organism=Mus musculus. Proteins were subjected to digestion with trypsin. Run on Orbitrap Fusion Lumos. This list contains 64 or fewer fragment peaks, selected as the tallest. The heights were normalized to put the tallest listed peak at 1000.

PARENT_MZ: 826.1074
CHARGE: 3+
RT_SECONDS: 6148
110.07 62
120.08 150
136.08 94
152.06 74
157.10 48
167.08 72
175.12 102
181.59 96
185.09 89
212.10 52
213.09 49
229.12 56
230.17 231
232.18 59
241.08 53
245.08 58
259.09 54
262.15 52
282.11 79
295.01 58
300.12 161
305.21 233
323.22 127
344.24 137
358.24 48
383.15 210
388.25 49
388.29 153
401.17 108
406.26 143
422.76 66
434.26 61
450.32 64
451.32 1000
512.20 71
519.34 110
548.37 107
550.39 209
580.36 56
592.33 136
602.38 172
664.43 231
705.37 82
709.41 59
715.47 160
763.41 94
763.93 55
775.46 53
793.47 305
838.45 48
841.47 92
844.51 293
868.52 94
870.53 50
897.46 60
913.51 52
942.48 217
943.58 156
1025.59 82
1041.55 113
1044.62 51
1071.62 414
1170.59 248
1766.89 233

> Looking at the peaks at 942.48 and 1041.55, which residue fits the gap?
The spacing comes out at 99.07. That corresponds to valine (V), residue mass 99.07.

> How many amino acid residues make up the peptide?
16 residues in total.

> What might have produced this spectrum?
[TMTpro]-TIT[Phospho]LEVEPSDTIENVK[TMTpro] (99%)

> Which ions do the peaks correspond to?
ion	m/z
int PS-CO	157.10
int PS-H2O	167.08
int PS	185.09
int EV	229.12
int PSD-H2O	282.11
int PSD	300.12
intact tag	305.21
int PSDT	401.17
b(1)+	406.26
y(1)+	451.32
b(2)+	519.34
y(2)+	550.39
b(3)-H3PO4+	602.38
y(3)+	664.43
b(4)-H3PO4+	715.47
y(4)-H2O+	775.46
y(4)+	793.47
b(5)-H3PO4+	844.51
b(5)+	942.48
b(6)-H3PO4+	943.58
b(6)+	1041.55
b(7)+	1170.59